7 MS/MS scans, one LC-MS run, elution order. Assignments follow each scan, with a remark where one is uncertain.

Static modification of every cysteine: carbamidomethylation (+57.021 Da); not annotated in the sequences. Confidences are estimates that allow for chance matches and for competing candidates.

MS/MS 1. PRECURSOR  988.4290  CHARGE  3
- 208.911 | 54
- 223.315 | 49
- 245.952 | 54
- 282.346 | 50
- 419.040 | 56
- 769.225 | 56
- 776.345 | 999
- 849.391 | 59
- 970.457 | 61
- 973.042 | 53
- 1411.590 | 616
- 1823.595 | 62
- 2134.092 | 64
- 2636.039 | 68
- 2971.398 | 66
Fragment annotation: none made
Best match: unknown

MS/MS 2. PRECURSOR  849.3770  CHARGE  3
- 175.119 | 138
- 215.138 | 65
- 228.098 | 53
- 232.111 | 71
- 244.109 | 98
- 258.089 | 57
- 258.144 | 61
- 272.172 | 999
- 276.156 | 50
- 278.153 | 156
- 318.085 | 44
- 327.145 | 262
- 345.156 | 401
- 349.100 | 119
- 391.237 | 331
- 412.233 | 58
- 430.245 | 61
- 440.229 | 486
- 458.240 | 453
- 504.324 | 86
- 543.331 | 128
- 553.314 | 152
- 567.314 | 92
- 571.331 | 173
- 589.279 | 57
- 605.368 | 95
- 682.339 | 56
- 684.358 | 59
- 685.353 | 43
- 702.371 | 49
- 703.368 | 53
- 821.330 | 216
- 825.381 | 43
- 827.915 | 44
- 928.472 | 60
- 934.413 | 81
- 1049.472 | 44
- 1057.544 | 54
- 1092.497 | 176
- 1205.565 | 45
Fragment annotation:
175.119	y1 +R
272.172	y2 +P
1092.497	y9
1049.472	y17++
349.100	b3 +GMC
Best match: GMCVDNNYCLLLPNGHYHDPR isolated at M+1
Confidence: very likely
Calculated mass: 2544.1097 Da

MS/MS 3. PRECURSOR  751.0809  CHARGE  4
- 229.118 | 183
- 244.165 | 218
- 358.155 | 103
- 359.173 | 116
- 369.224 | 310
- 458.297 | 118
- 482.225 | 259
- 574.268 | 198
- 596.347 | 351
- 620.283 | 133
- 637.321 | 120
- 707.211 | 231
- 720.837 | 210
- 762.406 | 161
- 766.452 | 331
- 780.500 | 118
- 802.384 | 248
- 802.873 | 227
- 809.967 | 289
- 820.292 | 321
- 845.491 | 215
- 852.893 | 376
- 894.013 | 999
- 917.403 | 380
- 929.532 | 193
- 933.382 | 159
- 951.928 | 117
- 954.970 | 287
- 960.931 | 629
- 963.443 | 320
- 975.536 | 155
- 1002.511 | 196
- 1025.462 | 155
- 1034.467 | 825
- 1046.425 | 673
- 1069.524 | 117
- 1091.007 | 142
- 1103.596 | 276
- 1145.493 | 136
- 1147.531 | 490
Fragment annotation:
720.837	y11++
852.893	y13++ +TY
960.931	y15++ +SE
1034.467	y16++ +F
1091.007	y17++ +I
707.211	b6
820.292	b7 +L
933.382	b8 +I
951.928	y15-H2O++
1025.462	y16-H2O++
Best match: CAACDELIFSETYTQAEDRNWHQR isolated at M+1
Confidence: very likely
Calculated mass: 2999.2927 Da
Organism: Nematostella vectensis

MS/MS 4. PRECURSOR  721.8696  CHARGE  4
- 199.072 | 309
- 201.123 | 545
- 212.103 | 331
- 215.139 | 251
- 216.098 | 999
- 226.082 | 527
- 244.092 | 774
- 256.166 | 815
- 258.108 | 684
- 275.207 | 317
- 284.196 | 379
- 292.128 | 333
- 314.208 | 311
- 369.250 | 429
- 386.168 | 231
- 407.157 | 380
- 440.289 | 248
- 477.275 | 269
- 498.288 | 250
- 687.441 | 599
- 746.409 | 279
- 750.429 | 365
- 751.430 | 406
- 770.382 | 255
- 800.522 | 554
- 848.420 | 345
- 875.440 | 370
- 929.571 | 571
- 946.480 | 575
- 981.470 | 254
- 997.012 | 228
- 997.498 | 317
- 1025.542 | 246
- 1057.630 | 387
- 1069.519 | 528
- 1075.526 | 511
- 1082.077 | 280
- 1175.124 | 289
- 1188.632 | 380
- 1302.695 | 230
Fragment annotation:
275.207	y2 +KK
687.441	y6
800.522	y7 +L
929.571	y8 +E
1057.630	y9 +Q
1302.695	y11 +NM
1025.542	y17++
1082.077	y18++ +L
1175.124	y20++ +SV
244.092	b2 +NE
407.157	b3 +Y
226.082	b2-H2O
216.098	a2
Best match: NEYQSVLNKIDNYNMQELGELIKK isolated at M+1
Confidence: very likely
Calculated mass: 2882.4484 Da
Organism: Nematostella vectensis

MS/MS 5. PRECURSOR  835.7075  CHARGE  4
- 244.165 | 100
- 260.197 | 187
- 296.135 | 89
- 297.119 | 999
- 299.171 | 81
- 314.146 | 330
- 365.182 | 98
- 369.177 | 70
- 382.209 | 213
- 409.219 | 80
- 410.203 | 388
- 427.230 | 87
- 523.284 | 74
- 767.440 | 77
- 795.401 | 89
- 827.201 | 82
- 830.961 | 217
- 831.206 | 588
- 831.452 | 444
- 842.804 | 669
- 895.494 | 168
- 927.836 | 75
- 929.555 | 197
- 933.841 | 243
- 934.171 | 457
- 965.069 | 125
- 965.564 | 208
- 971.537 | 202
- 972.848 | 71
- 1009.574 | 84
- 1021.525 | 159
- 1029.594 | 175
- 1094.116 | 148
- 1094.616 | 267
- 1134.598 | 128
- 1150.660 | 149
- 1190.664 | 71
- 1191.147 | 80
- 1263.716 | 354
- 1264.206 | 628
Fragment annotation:
260.197	y2 +LK
929.555	y16++
965.069	y17++ +A
1029.594	y18++ +E
1094.116	y19++ +E
1150.660	y20++ +L
767.440	y20+++
1263.716	y22++ +PE
842.804	y22+++
895.494	y24+++ +GT
933.841	y25+++ +D
971.537	y26+++ +L
314.146	b3 +QGQ
427.230	b4 +L
296.135	b3-H2O
297.119	b3-NH3
409.219	b4-H2O
410.203	b4-NH3
523.284	b5-NH3
795.401	b8-H2O
830.961	precursor-H2O++++
831.206	precursor-NH3++++
299.171	GQL internal
831.452	precursor-NH3++++ isotope
934.171	y25+++ isotope
965.564	y17++ isotope
1094.616	y19++ isotope
Best match: QGQLLDGTPELEEAGKFSMEIVNRPLLILK isolated at M+1
Confidence: very likely
Calculated mass: 3337.7956 Da
Organism: Nematostella vectensis

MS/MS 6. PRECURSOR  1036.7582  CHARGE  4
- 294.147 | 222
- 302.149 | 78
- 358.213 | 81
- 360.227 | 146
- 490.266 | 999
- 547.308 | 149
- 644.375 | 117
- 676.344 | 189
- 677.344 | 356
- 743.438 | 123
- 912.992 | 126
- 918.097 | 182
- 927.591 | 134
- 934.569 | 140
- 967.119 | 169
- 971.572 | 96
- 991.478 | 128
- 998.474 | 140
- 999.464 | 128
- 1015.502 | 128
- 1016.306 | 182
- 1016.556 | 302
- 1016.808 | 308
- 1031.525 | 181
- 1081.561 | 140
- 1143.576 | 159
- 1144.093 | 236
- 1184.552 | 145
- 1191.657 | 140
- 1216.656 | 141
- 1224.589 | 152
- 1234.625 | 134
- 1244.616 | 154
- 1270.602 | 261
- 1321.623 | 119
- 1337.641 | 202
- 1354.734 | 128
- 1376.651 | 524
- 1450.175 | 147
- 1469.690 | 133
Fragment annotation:
991.478	y8
1143.576	y20++
1244.616	y22++ +SD
1337.641	y23++ +W
1469.690	b13
Best match: IRLELGPTQCGDEWSDPELMALLDAELVHQFGNNFK isolated at M+1
Confidence: toss-up

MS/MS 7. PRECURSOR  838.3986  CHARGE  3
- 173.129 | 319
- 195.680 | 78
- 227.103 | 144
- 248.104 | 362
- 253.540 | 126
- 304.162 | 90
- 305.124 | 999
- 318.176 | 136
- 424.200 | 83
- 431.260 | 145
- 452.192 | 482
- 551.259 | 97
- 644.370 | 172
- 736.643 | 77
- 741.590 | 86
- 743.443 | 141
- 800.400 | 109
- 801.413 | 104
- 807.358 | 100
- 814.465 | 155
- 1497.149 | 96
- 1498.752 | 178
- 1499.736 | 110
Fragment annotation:
318.176	y3 +NGK
431.260	y4 +L
644.370	y6 +NV
743.443	y7 +V
800.400	y15++
248.104	b2 +[Carbamyl]-GF
305.124	b3 +G
452.192	b4 +F
551.259	b5 +V
424.200	a4
227.103	PE internal
304.162	GFV internal
Best match: [Carbamyl]-GFGFVSFETPEEAEEAVNVLNGK
Confidence: very likely
Calculated mass: 2512.1758 Da
Organism: Nematostella vectensis

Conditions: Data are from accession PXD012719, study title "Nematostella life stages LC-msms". This sample is of Nematostella vectensis origin. Proteins were digested with trypsin. Instrument: Q Exactive (fragmentation by HCD).